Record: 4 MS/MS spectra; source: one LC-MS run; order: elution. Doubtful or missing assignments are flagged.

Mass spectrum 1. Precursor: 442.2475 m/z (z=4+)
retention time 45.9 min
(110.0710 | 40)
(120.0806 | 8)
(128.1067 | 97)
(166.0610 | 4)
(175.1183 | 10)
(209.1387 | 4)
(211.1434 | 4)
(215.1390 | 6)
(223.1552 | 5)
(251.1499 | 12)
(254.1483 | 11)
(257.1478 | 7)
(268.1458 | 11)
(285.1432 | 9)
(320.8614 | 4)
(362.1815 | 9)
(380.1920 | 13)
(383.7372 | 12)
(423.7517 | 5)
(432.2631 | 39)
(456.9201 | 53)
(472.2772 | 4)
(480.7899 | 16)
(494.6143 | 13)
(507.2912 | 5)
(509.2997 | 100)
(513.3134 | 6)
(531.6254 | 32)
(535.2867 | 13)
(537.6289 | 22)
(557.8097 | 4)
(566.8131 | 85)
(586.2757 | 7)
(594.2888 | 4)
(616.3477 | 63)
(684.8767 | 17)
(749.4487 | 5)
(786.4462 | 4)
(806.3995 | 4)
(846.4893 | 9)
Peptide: (ac)-LELHVDGPPPRPQLR (confident, 99%)
Molecular formula: C79H128N24O22 | Calculated monoisotopic mass: 1764.9635 Da | Explained intensity: 89%
Annotation:
(110.0710 | 40) <imm(H)>
(120.0806 | 8) <unassigned>
(128.1067 | 97) <a(1)+>
(166.0610 | 4) <unassigned>
(175.1183 | 10) <y(1)+>
(209.1387 | 4) <unassigned>
(211.1434 | 4) <unassigned>
(215.1390 | 6) <unassigned>
(223.1552 | 5) <int LH-CO>
(251.1499 | 12) <int LH>
(254.1483 | 11) <unassigned>
(257.1478 | 7) <a(2)+>
(268.1458 | 11) <b(4)++>
(285.1432 | 9) <b(2)+>
(320.8614 | 4) <y(8)+++>
(362.1815 | 9) <int ELH-H2O>
(380.1920 | 13) <int ELH>
(383.7372 | 12) <y(6)++>
(423.7517 | 5) <y(7)-NH3++>
(432.2631 | 39) <y(7)++>
(456.9201 | 53) <y(12)+++>
(472.2772 | 4) <y(8)-NH3++>
(480.7899 | 16) <y(8)++>
(494.6143 | 13) <y(13)+++>
(507.2912 | 5) <a(4)+>
(509.2997 | 100) <y(9)++>
(513.3134 | 6) <y(4)+>
(531.6254 | 32) <unassigned>
(535.2867 | 13) <b(4)+>
(537.6289 | 22) <y(14)+++>
(557.8097 | 4) <y(10)-H2O++>
(566.8131 | 85) <y(10)++>
(586.2757 | 7) <unassigned>
(594.2888 | 4) <unassigned>
(616.3477 | 63) <y(11)++>
(684.8767 | 17) <y(12)++>
(749.4487 | 5) <unassigned>
(786.4462 | 4) <unassigned>
(806.3995 | 4) <b(7)+>
(846.4893 | 9) <y(7)-NH3+>

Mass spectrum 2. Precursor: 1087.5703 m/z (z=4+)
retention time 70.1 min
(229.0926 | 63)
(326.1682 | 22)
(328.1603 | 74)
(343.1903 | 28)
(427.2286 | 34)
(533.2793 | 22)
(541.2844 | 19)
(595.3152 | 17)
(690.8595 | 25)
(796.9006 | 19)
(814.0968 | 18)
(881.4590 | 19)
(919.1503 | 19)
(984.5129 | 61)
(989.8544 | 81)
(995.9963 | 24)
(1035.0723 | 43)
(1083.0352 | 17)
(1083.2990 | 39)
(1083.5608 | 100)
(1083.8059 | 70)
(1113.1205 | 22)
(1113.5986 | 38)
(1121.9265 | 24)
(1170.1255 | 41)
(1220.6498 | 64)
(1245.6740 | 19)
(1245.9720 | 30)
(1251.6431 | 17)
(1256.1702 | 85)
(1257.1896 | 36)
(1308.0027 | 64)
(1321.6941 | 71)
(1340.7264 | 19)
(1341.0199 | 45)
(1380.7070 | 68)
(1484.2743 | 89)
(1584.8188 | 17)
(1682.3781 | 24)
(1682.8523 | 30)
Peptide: NNVVSVNKEPVAEPDIMATNGVVHVITNVLQPPAN(deam)RPQER (likely, 80%); or NNVVSVNKEPVAEPDIMATNGVVHVITNVLQPPANRPQ(deam)ER (unlikely, 5%)
Annotation, assuming the first:
(229.0926 | 63) <b(2)+>
(326.1682 | 22) <int EPV>
(328.1603 | 74) <b(3)+>
(343.1903 | 28) <y(5)++>
(427.2286 | 34) <b(4)+>
(533.2793 | 22) <y(9)++>
(541.2844 | 19) <b(10)++>
(595.3152 | 17) <b(6)-H2O+>
(690.8595 | 25) <b(13)++>
(796.9006 | 19) <b(15)++>
(814.0968 | 18) <y(22)+++>
(881.4590 | 19) <y(24)+++>
(919.1503 | 19) <y(25)+++>
(984.5129 | 61) <b(9)+>
(989.8544 | 81) <y(27)+++>
(995.9963 | 24) <b(19)-H2O++>
(1035.0723 | 43) <y(18)++>
(1083.0352 | 17) <unassigned>
(1083.2990 | 39) <p-NH3++++>
(1083.5608 | 100) <unassigned>
(1083.8059 | 70) <unassigned>
(1113.1205 | 22) <y(20)++>
(1113.5986 | 38) <unassigned>
(1121.9265 | 24) <y(31)+++>
(1170.1255 | 41) <y(21)++>
(1220.6498 | 64) <y(22)++>
(1245.6740 | 19) <unassigned>
(1245.9720 | 30) <unassigned>
(1251.6431 | 17) <unassigned>
(1256.1702 | 85) <y(23)++>
(1257.1896 | 36) <unassigned>
(1308.0027 | 64) <unassigned>
(1321.6941 | 71) <y(24)++>
(1340.7264 | 19) <unassigned>
(1341.0199 | 45) <unassigned>
(1380.7070 | 68) <b(13)+>
(1484.2743 | 89) <y(27)++>
(1584.8188 | 17) <unassigned>
(1682.3781 | 24) <y(31)++>
(1682.8523 | 30) <unassigned>

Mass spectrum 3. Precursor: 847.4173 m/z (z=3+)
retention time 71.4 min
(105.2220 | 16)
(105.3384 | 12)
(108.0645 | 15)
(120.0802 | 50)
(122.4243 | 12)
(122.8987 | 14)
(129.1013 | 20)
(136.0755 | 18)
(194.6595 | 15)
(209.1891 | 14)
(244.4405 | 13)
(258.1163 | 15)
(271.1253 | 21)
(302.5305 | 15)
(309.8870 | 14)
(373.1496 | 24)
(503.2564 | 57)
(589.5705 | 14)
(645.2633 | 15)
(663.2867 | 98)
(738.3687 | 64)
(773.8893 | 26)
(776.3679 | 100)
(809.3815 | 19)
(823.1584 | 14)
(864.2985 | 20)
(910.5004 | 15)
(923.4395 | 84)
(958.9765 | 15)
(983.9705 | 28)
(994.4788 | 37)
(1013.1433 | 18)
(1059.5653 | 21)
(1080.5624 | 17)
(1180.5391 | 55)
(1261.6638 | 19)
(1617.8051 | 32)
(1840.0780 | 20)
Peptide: (ac)-EVGTPHGIILDSVDAAFIC(cam)PGSSR (probable, 90%)
Molecular formula: C110H174N30O37S | Calculated monoisotopic mass: 2539.2377 Da | Explained intensity: 60%
Annotation:
(105.2220 | 16) <unassigned>
(105.3384 | 12) <unassigned>
(108.0645 | 15) <unassigned>
(120.0802 | 50) <imm(F)>
(122.4243 | 12) <unassigned>
(122.8987 | 14) <unassigned>
(129.1013 | 20) <unassigned>
(136.0755 | 18) <unassigned>
(194.6595 | 15) <unassigned>
(209.1891 | 14) <unassigned>
(244.4405 | 13) <unassigned>
(258.1163 | 15) <unassigned>
(271.1253 | 21) <b(2)+>
(302.5305 | 15) <unassigned>
(309.8870 | 14) <unassigned>
(373.1496 | 24) <unassigned>
(503.2564 | 57) <y(5)+>
(589.5705 | 14) <unassigned>
(645.2633 | 15) <unassigned>
(663.2867 | 98) <y(6)+>
(738.3687 | 64) <b(14)++>
(773.8893 | 26) <b(15)++>
(776.3679 | 100) <y(7)+>
(809.3815 | 19) <unassigned>
(823.1584 | 14) <unassigned>
(864.2985 | 20) <unassigned>
(910.5004 | 15) <unassigned>
(923.4395 | 84) <y(8)+>
(958.9765 | 15) <unassigned>
(983.9705 | 28) <unassigned>
(994.4788 | 37) <y(9)+>
(1013.1433 | 18) <unassigned>
(1059.5653 | 21) <b(10)+>
(1080.5624 | 17) <unassigned>
(1180.5391 | 55) <y(11)+>
(1261.6638 | 19) <unassigned>
(1617.8051 | 32) <b(16)+>
(1840.0780 | 20) <unassigned>

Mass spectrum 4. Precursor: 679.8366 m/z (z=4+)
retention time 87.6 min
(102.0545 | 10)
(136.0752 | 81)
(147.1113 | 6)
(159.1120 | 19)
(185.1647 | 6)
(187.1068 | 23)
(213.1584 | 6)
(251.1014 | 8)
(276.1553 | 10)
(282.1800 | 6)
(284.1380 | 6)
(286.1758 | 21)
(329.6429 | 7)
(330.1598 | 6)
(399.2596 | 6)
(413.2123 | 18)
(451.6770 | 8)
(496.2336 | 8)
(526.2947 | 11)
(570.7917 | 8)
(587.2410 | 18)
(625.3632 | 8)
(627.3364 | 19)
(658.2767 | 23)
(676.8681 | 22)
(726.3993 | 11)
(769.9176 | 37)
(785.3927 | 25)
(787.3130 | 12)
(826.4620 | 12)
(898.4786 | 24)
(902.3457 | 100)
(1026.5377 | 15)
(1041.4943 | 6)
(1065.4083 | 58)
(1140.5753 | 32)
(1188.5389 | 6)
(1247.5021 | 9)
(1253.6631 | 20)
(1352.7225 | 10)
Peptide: (ac)-RMPC(cam)AEDYLSVVLNQLC(cam)VLHEK (confident, 99%)
Molecular formula: C117H190N32O36S3 | Calculated monoisotopic mass: 2715.3183 Da | Explained intensity: 95%
Annotation:
(102.0545 | 10) <imm(E)>
(136.0752 | 81) <imm(Y)>
(147.1113 | 6) <y(1)+>
(159.1120 | 19) <int SV-CO>
(185.1647 | 6) <int VL-CO>
(187.1068 | 23) <int SV>
(213.1584 | 6) <int VL>
(251.1014 | 8) <unassigned>
(276.1553 | 10) <y(2)+>
(282.1800 | 6) <unassigned>
(284.1380 | 6) <unassigned>
(286.1758 | 21) <int SVV>
(329.6429 | 7) <b(5)++>
(330.1598 | 6) <b(2)+>
(399.2596 | 6) <int LSVV>
(413.2123 | 18) <y(3)+>
(451.6770 | 8) <b(7)++>
(496.2336 | 8) <unassigned>
(526.2947 | 11) <y(4)+>
(570.7917 | 8) <y(9)++>
(587.2410 | 18) <b(4)+>
(625.3632 | 8) <y(5)+>
(627.3364 | 19) <y(10)++>
(658.2767 | 23) <b(5)+>
(676.8681 | 22) <y(11)++>
(726.3993 | 11) <y(12)++>
(769.9176 | 37) <y(13)++>
(785.3927 | 25) <y(6)+>
(787.3130 | 12) <b(6)+>
(826.4620 | 12) <y(14)++>
(898.4786 | 24) <y(7)+>
(902.3457 | 100) <b(7)+>
(1026.5377 | 15) <y(8)+>
(1041.4943 | 6) <unassigned>
(1065.4083 | 58) <b(8)+>
(1140.5753 | 32) <y(9)+>
(1188.5389 | 6) <unassigned>
(1247.5021 | 9) <b(10)-H2O+>
(1253.6631 | 20) <y(10)+>
(1352.7225 | 10) <y(11)+>

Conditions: The sample was prepared from Homo sapiens. Digestion was done with trypsin. Fragmentation | HCD.